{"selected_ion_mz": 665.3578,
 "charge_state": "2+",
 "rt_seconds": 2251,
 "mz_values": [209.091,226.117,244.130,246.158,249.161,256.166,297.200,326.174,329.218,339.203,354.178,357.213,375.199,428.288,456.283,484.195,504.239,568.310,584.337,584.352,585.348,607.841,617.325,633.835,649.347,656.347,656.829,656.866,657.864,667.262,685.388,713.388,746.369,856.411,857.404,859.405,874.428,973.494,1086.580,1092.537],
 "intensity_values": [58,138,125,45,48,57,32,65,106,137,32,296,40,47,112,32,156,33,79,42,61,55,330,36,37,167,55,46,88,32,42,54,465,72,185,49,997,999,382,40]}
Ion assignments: y2 (246.158); y3 (375.199); y4 (504.239); y5 (617.325); y6 (746.369); y7 (874.428); y8 (973.494); y9 (1086.580); y10^2 (607.841); b2 (244.130); b3 (357.213); b4 (456.283); b5 (584.337); b6 (713.388); y7-18 (856.411); y7-17 (857.404); b2-18 (226.117); b3-18 (339.203); a3 (329.218); a4 (428.288); a6 (685.388); p-18^2 (656.347)
Putative IDs:
1. DKIVQEIEEAR: 0.99
Molecular formula: C56H96N16O21 | Mass error: +5.6 ppm | Cleavages seen: 9 of 10 | Residues whose order the peaks leave open: A10-R11

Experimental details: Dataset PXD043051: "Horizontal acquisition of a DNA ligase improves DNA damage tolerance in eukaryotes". The sample was sourced from Adineta vaga. Sample details: material: whole animal soluble protein extract. Digestion: trypsin. Mass spectrometer: timsTOF Pro.